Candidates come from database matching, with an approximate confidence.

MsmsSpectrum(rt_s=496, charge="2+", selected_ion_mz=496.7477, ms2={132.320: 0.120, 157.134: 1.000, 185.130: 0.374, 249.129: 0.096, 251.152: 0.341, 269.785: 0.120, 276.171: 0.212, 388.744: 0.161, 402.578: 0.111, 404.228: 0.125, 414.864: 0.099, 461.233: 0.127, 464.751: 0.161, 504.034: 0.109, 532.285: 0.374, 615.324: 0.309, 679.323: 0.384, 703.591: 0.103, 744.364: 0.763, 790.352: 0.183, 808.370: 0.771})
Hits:
  ALEM[Oxidation]QQTR [99%]
Modifications: oxidation on M4; Elemental formula: C39H69N13O15S; Precursor error: +5.2 ppm; Intensity explained: 66%; Backbone bonds with an ion: 6 of 7; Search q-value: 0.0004; Source protein: Quinone-modifying oxidoreductase subunit QmoC (SAMN02745219_03062, A0A1M6L5C9); Position in protein: 364-371; Neutral mass: 991.481 Da
Ion assignments:
276.171 → y2 +TR
404.228 → y3 +Q
532.285 → y4 +Q
679.323 → y5 +M[Oxidation]
808.370 → y6 +E
461.233 → y7(2+) +L
185.130 → b2 +AL
615.324 → y5-CH4SO
790.352 → y6-H2O
157.134 → a2
464.751 → p-CH4SO(2+)

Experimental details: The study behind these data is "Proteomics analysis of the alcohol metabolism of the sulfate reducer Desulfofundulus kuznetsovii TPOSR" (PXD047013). Material from Desulfofundulus sp. TPOSR was analysed. Conditions of this sample: strain: TPOSR (DSM 110707); genome: GCF_011393055.1; material: cells; treatment: lactate (20 mM) as electron donor; time: mid-exponential phase. Digestion was done with trypsin. Instrument: Orbitrap Exploris 480 (fragmentation by HCD).